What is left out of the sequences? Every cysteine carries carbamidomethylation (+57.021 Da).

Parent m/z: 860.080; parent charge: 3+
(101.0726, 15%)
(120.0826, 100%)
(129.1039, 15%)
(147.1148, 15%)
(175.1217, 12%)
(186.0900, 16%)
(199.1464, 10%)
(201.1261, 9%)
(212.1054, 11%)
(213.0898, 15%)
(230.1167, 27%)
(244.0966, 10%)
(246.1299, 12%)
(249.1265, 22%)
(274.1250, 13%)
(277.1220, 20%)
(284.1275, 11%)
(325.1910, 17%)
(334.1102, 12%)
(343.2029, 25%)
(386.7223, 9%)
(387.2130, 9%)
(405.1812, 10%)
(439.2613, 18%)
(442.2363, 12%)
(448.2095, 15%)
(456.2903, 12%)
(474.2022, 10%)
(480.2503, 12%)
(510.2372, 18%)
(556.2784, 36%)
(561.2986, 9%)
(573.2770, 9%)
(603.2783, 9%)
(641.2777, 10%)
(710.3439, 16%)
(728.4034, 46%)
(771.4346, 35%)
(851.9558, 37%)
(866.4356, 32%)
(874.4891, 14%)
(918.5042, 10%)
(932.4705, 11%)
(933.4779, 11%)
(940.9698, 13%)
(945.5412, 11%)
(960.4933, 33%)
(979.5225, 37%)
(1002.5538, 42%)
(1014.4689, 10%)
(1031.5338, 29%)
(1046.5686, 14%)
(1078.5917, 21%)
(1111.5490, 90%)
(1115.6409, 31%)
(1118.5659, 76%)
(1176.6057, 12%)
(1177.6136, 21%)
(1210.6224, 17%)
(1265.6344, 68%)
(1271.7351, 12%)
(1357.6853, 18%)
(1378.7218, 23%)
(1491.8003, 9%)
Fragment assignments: y1 +K at 147.11; y9 at 1111.55; y9++ at 556.28; y10 +V at 1210.62; y11 +F at 1357.69; b2 +FE at 277.12; b3 +Q at 405.18; y1-H2O at 129.10; b4-H2O at 474.20; b5-H2O at 573.28; a2 at 249.13; internal-PAD at 284.13; Imm-Q at 101.07; Imm-F at 120.08
Proposed sequence: FEQSVSEDEAVFVPADMWHNIK
How sure: 0.90
Could also be: none found
Modified residues: none
Molecular formula: C116H168N28O37S
Theoretical neutral mass: 2577.1846 Da
Protein: Cupin type-2 domain-containing protein (BN424_mp0067, A0A1Z5AYQ9)
Protein positions: 82-103
Organism: Carnobacterium maltaromaticum
Neutral mass: 2577.218 Da
Specificity: one end was not made by the enzyme
Order not shown by the fragments: F1-E2, S4-V11, P14-I21

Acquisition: Recorded for this sample: material: bacterial cells; medium: meat simulation medium; time: exponential growth phase. Proteolysis: trypsin. Spectra were recorded on Q Exactive HF-X using HCD fragmentation.